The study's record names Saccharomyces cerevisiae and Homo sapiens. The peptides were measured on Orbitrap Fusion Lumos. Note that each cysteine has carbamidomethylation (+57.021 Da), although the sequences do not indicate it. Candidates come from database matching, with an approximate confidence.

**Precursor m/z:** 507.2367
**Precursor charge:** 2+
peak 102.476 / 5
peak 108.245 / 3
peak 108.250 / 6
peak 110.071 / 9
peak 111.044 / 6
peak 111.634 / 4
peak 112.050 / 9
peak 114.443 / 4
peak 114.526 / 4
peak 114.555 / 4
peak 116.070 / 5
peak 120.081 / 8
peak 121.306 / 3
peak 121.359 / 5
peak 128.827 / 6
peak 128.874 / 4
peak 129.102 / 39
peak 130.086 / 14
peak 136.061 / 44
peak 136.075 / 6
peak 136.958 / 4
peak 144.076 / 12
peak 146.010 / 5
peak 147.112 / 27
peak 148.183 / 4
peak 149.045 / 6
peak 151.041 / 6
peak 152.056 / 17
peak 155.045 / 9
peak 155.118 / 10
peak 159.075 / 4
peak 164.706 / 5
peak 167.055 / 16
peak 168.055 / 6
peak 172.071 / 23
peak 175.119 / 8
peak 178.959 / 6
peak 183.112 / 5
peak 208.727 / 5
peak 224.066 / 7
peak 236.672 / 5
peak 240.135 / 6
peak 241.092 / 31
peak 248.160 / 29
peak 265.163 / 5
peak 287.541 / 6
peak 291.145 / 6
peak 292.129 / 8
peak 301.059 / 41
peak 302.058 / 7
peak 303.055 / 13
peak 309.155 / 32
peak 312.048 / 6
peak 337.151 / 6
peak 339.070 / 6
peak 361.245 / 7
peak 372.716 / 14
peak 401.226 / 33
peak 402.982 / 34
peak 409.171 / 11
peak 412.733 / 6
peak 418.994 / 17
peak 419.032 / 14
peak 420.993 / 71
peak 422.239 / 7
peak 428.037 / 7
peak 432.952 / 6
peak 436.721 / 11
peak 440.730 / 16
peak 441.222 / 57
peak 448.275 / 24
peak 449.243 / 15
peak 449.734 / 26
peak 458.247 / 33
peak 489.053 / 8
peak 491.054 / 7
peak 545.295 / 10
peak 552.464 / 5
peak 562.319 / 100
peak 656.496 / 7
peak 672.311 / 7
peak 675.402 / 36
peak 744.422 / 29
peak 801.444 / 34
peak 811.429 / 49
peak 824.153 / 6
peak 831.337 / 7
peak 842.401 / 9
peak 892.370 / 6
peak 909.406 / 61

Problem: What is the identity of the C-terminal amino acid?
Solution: K, that is, lysine.

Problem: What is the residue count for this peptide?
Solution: The peptide has 9 residues.

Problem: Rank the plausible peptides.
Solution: NGS[+79.9663]INSLTK - confident, 99%

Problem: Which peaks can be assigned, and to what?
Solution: 129.102 y1-H2O; 130.086 y1-NH3; 144.076 a2; 147.112 y1; 155.045 b2-NH3; 172.071 b2; 241.092 b3-H3PO4; 248.160 y2; 339.070 b3; 361.245 y3; 372.716 y7-H3PO4 2+; 401.226 y8-H3PO4 2+; 448.275 y4; 458.247 prec-H3PO4 2+; 545.295 y5-NH3; 562.319 y5; 675.402 y6; 744.422 y7-H3PO4; 801.444 y8-H3PO4; 842.401 y7

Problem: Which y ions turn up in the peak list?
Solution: y1, y2, y3, y4, y5, y6 and y7.

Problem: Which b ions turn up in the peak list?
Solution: b2 and b3.

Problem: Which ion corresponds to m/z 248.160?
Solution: m/z 248.160 corresponds to y2, i.e. the last 2 residues (TK), charge 1+.